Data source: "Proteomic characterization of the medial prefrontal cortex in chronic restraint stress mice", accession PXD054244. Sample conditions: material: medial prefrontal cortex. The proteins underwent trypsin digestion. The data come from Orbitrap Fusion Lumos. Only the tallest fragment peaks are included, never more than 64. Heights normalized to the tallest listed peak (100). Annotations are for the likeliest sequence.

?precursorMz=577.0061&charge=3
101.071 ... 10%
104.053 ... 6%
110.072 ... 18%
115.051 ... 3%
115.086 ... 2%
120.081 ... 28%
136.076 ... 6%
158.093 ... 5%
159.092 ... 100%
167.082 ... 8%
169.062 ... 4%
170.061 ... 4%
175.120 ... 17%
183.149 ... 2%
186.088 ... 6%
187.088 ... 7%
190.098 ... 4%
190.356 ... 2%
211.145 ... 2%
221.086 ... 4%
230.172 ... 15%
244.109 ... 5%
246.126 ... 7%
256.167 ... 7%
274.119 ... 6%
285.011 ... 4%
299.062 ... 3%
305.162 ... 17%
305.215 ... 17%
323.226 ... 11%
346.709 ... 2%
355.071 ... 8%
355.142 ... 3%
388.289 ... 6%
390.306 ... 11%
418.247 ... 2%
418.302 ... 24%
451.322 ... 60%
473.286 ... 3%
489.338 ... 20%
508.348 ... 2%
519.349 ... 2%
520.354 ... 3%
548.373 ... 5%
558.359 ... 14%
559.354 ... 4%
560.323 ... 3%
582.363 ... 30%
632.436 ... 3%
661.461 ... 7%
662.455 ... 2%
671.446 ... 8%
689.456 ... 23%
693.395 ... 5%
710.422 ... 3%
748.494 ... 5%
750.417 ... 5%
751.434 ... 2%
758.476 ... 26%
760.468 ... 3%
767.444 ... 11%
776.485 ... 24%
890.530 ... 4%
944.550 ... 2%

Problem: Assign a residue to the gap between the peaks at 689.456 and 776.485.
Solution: The match is serine (S): gap 87.029, residue mass 87.032.

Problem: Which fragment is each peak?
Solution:
  451.322 y1
  582.363 y2
  710.422 y3
  767.444 y4
  418.302 b1
  489.338 b2
  689.456 b4
  776.485 b5
  693.395 y3-NH3
  750.417 y4-NH3
  558.359 b3-H2O
  671.446 b4-H2O
  758.476 b5-H2O
  944.550 b6-H2O
  390.306 a1
  548.373 a3
  661.461 a4
  748.494 a5
  158.093 internal-GQ-CO
  186.088 internal-GQ
  244.109 internal-WG
  246.126 internal-SW-CO
  274.119 internal-SW
  101.071 immonium Q
  104.053 immonium M
  159.092 immonium W
  305.215 whole tag

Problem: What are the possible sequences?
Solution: [+304.2071]-IASLSWGQMK[+304.2071]
P(correct): 0.99